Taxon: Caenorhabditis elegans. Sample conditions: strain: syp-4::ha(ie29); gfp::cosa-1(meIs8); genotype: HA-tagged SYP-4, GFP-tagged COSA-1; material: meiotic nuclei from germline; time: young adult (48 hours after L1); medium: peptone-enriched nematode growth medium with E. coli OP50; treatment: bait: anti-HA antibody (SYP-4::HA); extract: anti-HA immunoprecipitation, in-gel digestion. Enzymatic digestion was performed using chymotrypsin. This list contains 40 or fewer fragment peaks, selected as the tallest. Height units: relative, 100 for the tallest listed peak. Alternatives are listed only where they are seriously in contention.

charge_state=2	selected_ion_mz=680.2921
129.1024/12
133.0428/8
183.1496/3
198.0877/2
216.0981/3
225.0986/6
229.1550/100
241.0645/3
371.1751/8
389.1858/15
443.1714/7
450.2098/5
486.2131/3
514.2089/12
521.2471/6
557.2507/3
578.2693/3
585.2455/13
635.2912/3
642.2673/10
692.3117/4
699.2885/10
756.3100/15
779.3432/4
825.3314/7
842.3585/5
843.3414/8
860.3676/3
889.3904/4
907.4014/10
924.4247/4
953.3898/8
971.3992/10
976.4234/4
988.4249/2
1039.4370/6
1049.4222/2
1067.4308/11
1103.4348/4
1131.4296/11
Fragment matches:
* 229.1550 = y2
* 389.1858 = y3
* 225.0986 = b2
* 443.1714 = b4
* 514.2089 = b5
* 585.2455 = b6
* 642.2673 = b7
* 699.2885 = b8
* 756.3100 = b9
* 843.3414 = b10
* 971.3992 = b11
* 1131.4296 = b12
* 371.1751 = y3-H2O
* 450.2098 = b5-CH4SO
* 521.2471 = b6-CH4SO
* 578.2693 = b7-CH4SO
* 635.2912 = b8-CH4SO
* 692.3117 = b9-CH4SO
* 779.3432 = b10-CH4SO
* 825.3314 = b10-H2O
* 907.4014 = b11-CH4SO
* 953.3898 = b11-H2O
* 1067.4308 = b12-CH4SO
* 486.2131 = a5
* 557.2507 = a6
* 1103.4348 = a12
* 198.0877 = internal SQ-H2O
* 216.0981 = internal SQ
* 133.0428 = imm C(cam)
Peptide matches:
#1 HSM[Oxidation]AAAGGGSQC[Carbamidomethyl]PL (secure)
Mods: oxidation on M3 and carbamidomethylation on C12; Calculated monoisotopic mass: 1358.5707 Da; Precursor mass error: -0.8 ppm; Matched intensity: 87%; Bonds covered: 10 of 13; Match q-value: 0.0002; Source protein: Probable holocytochrome-c-type synthase (cchl-1, P53703); Residues: 25-38; Protein's organism: Caenorhabditis elegans; Neutral mass: 1358.570 Da; Residues whose order the peaks leave open: H1-S2, M3-A4, P13-L14